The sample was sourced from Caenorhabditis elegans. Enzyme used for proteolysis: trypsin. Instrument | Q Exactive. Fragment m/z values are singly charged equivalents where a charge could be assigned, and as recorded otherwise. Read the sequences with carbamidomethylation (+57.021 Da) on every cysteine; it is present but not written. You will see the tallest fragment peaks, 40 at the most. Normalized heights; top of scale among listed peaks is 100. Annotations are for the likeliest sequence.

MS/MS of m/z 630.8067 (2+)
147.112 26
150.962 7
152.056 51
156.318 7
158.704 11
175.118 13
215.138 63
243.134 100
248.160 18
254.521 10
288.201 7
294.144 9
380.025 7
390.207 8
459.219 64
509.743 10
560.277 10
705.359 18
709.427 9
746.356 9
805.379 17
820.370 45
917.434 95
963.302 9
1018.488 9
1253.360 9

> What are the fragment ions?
{"175.12": "y1", "390.21": "y3", "705.36": "y6", "820.37": "y7", "917.43": "y8", "459.22": "y8^2+", "1018.49": "y9", "509.74": "y9^2+", "243.13": "b2", "215.14": "a2"}

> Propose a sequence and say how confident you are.
LETPDSDISQR
Est. probability: 99%

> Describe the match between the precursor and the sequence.
The calculated value is m/z 630.8070, and the resulting error is -0.4 ppm.